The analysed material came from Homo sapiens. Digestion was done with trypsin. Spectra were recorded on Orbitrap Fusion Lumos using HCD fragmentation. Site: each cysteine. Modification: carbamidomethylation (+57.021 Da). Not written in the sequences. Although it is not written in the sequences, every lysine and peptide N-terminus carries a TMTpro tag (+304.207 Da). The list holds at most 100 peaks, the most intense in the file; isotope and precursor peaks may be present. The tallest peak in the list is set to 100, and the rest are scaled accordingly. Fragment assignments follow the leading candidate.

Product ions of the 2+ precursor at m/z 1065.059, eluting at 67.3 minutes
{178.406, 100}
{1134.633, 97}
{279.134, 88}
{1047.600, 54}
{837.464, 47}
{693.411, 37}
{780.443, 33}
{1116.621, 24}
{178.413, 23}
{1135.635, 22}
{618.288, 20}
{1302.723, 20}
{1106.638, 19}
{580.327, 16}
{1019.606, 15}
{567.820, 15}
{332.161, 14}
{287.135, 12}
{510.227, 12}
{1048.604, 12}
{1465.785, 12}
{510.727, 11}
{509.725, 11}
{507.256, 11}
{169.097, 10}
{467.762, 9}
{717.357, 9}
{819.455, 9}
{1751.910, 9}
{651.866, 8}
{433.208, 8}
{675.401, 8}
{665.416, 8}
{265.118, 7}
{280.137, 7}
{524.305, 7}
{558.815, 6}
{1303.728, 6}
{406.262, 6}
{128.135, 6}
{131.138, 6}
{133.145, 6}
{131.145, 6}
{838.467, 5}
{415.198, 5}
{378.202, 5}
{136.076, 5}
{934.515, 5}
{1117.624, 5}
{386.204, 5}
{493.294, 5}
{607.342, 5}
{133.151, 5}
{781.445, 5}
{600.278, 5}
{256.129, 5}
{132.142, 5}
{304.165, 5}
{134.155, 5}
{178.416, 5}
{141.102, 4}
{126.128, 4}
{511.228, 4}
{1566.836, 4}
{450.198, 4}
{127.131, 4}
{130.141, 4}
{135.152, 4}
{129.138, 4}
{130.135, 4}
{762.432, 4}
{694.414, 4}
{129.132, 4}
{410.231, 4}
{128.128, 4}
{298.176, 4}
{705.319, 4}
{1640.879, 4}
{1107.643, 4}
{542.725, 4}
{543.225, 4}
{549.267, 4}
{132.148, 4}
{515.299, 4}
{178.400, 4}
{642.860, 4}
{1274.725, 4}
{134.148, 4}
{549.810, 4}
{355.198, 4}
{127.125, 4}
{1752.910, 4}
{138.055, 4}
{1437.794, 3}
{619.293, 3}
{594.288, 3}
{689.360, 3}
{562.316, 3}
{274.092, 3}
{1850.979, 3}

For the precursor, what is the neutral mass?
2128.103 Da; that is (m/z − 1.00728) times 2.

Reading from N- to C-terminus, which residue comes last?
Residue: tyrosine (Y).

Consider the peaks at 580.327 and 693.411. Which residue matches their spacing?
The interval measures 113.084 and matches leucine or isoleucine (L/I), residue mass 113.084.

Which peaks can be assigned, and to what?
y2 +PY at 279.134, y3 +V at 378.202, b1 +T at 406.262, b2 +S at 493.294, b3 +S at 580.327, b4 +I at 693.411, b5 +S at 780.443, b6 +G at 837.464, b7 +P at 934.515, b8 +L at 1047.600, b9 +S at 1134.633, b11 +PA at 1302.723, b12 +Y at 1465.785, b13 +T at 1566.836, b15 +GQ at 1751.910, b16 +V at 1850.979, b3-H2O at 562.316, b4-H2O at 675.401, b5-H2O at 762.432, b6-H2O at 819.455, b9-H2O at 1116.621, a4 at 665.416, a8 at 1019.606, a9 at 1106.638, a11 at 1274.725, a12 at 1437.794, internal PA-CO at 141.102, internal PA at 169.097, internal SPA at 256.129, internal YT at 265.118, internal TGQ at 287.135, internal PLS at 298.176, internal PAY at 332.161, internal ISGP at 355.198, internal TGQV at 386.204, internal PAYT at 433.208, internal YTGQ at 450.198, internal PAYTGQ at 618.288, Y immonium at 136.076, tag reporter at 126.128, tag reporter at 127.125, tag reporter at 127.131, tag reporter at 128.128, tag reporter at 128.135, tag reporter at 129.132, tag reporter at 129.138, tag reporter at 130.135, tag reporter at 130.141, tag reporter at 131.138, tag reporter at 131.145, tag reporter at 132.142, tag reporter at 132.148, tag reporter at 133.145, tag reporter at 133.151, tag reporter at 134.148, tag reporter at 134.155, tag reporter at 135.152, y2 isotope at 280.137, internal PAYTGQ isotope at 619.293, b4 isotope at 694.414, b5 isotope at 781.445, b6 isotope at 838.467, b8 isotope at 1048.604, a9 isotope at 1107.643, b9-H2O isotope at 1117.624, b9 isotope at 1135.635, b11 isotope at 1303.728, b15 isotope at 1752.910

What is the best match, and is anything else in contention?
TSSISGPLSPAYTGQVPY (0.99)